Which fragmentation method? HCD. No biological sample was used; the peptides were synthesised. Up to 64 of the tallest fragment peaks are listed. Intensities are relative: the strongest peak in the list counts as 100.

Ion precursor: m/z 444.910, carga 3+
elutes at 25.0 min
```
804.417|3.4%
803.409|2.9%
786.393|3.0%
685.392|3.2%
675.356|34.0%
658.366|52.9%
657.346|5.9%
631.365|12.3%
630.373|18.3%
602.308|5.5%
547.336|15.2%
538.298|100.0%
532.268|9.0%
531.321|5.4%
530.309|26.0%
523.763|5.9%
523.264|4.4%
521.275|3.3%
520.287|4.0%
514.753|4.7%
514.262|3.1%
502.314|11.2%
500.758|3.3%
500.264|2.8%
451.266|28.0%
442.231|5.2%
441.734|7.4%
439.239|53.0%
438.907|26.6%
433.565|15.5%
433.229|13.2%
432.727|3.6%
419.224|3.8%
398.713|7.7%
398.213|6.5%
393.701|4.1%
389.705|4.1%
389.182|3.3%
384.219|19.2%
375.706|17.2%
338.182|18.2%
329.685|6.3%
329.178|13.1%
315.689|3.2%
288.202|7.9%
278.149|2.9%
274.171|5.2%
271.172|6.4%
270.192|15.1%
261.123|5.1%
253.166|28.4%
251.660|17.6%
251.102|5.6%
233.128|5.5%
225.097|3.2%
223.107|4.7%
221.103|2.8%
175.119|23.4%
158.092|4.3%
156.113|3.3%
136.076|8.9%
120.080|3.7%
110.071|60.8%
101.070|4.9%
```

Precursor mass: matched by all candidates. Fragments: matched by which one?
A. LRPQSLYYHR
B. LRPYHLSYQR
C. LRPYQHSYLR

Option C. Series b and y, matched ions: 3 for A, 5 for B and 15 for C.

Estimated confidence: 0.99
Ion assignments:
  175.119 y1+
  288.202 y2+
  451.266 y3+
  538.298 y4+
  675.356 y5+
  338.182 y5++
  803.409 y6+
  532.268 y8++
  270.192 b2+
  530.309 b4+
  658.366 b5+
  329.685 b5++
  398.213 b6++
  441.734 b7++
  523.264 b8++
  158.092 y1-NH3+
  520.287 y4-H2O+
  521.275 y4-NH3+
  657.346 y5-H2O+
  329.178 y5-H2O++
  786.393 y6-NH3+
  393.701 y6-NH3++
  253.166 b2-NH3+
  389.705 b6-NH3++
  432.727 b7-H2O++
  514.262 b8-H2O++
  514.753 b8-NH3++
  502.314 a4+
  630.373 a5+
  438.907 precursor-H2O+++
  439.239 precursor-NH3+++
  223.107 internal SY-CO
  225.097 internal HS
  233.128 internal PY-CO
  251.102 internal SY
  261.123 internal PY
  389.182 internal PYQ
  101.070 Q immonium
  110.071 H immonium
  136.076 Y immonium